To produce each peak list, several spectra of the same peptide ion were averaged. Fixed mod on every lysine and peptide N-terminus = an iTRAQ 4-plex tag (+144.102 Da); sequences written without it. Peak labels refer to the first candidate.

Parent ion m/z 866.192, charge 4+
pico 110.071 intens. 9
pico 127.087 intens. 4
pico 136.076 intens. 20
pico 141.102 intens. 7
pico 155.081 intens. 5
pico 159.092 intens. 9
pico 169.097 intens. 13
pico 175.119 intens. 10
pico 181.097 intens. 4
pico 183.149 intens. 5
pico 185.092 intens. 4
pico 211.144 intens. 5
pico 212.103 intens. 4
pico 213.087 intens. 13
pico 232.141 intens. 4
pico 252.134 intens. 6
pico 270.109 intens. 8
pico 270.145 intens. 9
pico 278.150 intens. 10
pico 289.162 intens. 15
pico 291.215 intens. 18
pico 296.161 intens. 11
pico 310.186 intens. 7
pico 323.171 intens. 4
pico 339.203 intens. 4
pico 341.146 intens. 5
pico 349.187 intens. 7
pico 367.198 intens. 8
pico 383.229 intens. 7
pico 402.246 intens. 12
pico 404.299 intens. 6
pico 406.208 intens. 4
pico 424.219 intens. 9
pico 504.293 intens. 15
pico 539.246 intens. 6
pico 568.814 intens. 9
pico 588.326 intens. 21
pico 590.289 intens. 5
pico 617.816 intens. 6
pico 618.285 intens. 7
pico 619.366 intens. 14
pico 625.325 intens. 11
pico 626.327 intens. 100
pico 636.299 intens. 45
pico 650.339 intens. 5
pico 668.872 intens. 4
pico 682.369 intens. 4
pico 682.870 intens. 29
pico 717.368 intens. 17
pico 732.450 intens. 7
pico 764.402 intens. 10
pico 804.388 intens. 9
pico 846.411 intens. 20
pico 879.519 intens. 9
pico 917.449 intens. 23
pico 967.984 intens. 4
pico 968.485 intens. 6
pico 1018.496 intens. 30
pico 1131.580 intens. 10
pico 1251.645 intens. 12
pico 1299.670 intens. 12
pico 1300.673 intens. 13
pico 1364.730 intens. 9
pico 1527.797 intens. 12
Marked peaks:
mz,ion
127.087,internal-GP-CO
136.076,Y immonium
141.102,internal-PA-CO
155.081,internal-GP
159.092,W immonium
169.097,internal-PA
175.119,y1
185.092,internal-PD-CO
213.087,internal-PD
232.141,y2
252.134,internal-PTA-H2O
270.109,internal-GPD
270.145,internal-PTA
278.150,internal-PPT-H2O
289.162,y3
296.161,internal-PPT
310.186,b3++
341.146,internal-AGPD
367.198,internal-PPTA
383.229,internal-PALT
402.246,y4
424.219,internal-PPTAG
504.293,b6++
539.246,internal-PTAGPD
568.814,b7++
588.326,y5
617.816,b8-NH3++
619.366,b3
626.327,b8++
650.339,y12++
682.870,b9++
717.368,y6
732.450,b4
764.402,b10++
846.411,y7
879.519,b5
917.449,y8
967.984,y19++
968.485,y19++ iso1
1018.496,y9
1131.580,y10
1251.645,b8
1299.670,y12
1300.673,y12 iso1
1364.730,b9
1527.797,b10
Possible identities:
* KSDLFQEDLYPPTAGPDPALTAEEWLGGR (confidence 99%)
Monoisotopic mass: 3460.7394 Da
Order not fixed by the main ion series: K1-D3, P11-D17, P18-A19

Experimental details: Origin (species): Plasmodium falciparum. Fragmentation mode: HCD.